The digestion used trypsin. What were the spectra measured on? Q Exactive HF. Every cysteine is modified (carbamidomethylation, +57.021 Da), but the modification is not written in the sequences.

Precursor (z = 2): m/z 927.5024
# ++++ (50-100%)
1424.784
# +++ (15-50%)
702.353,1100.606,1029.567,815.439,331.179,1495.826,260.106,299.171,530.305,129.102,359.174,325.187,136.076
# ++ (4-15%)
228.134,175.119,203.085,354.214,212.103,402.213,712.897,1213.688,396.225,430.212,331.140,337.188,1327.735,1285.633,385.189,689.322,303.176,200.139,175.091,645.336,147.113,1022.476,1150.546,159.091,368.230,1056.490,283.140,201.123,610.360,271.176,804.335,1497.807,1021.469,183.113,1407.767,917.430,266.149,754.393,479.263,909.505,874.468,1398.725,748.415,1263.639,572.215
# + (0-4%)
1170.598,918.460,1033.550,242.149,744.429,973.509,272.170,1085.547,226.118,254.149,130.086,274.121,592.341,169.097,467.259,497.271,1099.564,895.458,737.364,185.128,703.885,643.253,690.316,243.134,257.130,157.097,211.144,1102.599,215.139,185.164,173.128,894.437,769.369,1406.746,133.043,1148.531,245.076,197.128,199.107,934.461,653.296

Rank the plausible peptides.
MAGVAPNLATLIGDQVGAR
Confidence: 0.99

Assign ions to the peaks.
175.119,y1+
303.176,y3+
530.305,y5+
645.336,y6+
702.353,y7+
815.439,y8+
1029.567,y10+
1100.606,y11+
1213.688,y12+
1327.735,y13+
1424.784,y14+
712.897,y14++
1495.826,y15+
748.415,y15++
203.085,b2+
260.106,b3+
359.174,b4+
430.212,b5+
754.393,b8+
1407.767,y14-NH3+
703.885,y14-H2O++
737.364,b8-NH3+
175.091,a2+
331.179,a4+
129.102,internal GV-CO
157.097,internal GV
169.097,internal AP
185.128,internal LA
197.128,internal TL-H2O
200.139,internal NL-CO
212.103,internal PN
215.139,internal TL
228.134,internal NL
283.140,internal APN
299.171,internal NLA
325.187,internal PNL
396.225,internal APNL
497.271,internal PNLAT
610.360,internal PNLATL